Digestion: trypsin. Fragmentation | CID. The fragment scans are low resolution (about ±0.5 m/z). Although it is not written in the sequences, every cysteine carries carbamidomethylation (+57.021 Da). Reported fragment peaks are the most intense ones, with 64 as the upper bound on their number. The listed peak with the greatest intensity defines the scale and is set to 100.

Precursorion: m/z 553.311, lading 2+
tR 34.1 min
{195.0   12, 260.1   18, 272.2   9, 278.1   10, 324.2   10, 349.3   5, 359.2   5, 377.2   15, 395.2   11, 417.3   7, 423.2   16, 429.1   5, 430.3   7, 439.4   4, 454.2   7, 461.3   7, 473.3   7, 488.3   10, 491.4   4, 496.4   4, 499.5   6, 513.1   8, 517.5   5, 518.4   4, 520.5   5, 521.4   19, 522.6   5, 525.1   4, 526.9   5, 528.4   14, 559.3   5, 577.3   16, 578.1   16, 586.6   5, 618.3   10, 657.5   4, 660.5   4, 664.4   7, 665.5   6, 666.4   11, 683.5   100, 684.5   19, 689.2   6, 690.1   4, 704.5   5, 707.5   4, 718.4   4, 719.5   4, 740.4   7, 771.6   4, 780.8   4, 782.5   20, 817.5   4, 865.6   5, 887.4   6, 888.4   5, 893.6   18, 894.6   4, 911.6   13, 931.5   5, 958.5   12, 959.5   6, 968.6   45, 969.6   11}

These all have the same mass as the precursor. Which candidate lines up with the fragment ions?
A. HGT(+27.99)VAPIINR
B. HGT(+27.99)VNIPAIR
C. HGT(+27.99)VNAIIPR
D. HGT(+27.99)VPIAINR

D.

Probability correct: 0.90
Peak identities:
b2	195.0
y2-NH3	272.2
b3	324.2
a4	395.2
b4	423.2
y4	473.3
y6-NH3	666.4
y6	683.5
y6 iso1	684.5
b7	704.5
y7	782.5
b8	817.5
y8-H2O	893.6
y8	911.6
b9	931.5
y9	968.6
y9 iso1	969.6